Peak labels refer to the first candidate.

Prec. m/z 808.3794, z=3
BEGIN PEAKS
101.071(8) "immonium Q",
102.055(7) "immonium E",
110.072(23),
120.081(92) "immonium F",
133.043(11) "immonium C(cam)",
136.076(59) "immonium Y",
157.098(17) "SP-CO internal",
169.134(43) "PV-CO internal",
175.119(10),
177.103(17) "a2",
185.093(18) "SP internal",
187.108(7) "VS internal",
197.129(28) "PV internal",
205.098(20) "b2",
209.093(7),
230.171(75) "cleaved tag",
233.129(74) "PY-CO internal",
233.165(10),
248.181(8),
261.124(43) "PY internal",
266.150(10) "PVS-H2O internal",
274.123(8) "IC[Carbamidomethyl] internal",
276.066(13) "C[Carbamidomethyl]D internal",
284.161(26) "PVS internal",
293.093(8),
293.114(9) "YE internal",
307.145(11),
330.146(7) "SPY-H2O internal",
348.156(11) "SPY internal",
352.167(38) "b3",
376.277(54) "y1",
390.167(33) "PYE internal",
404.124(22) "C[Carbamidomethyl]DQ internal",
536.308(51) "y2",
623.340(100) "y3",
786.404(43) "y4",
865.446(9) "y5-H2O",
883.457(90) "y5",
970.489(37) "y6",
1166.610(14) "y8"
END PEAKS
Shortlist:
1. GFFIC[Carbamidomethyl]DQPYEPVSPYSC[Carbamidomethyl]K[TMT6plex] [0.99]
Mods: carbamidomethylation on C5, carbamidomethylation on C17 and a TMT 6/10/11-plex tag on K18; Theoretical neutral mass: 2422.1176 Da; Error: -0.5 ppm; Backbone bonds with an ion: 9 of 17; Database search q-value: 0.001; Order not shown by the fragments: G1-F2, I4-E10, P11-V12

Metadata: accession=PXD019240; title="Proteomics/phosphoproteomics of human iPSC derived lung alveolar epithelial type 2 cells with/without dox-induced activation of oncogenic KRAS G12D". The biological material was derived from Homo sapiens. Experimental condition: strain: iPSC line with NKX2-1 GFP and SFTPC tdTomato reporters; material: iPSC-derived alveolar epithelial type 2 cells; genotype: doxycycline-inducible KRAS G12D in AAVS1; extract: whole proteome; tmt mix: doxycycline vs vehicle. Cleavage enzyme: trypsin. The data come from Q Exactive HF-X. Peaks come from MaxQuant's processed lists, in which most multiply charged fragments are given as 1+.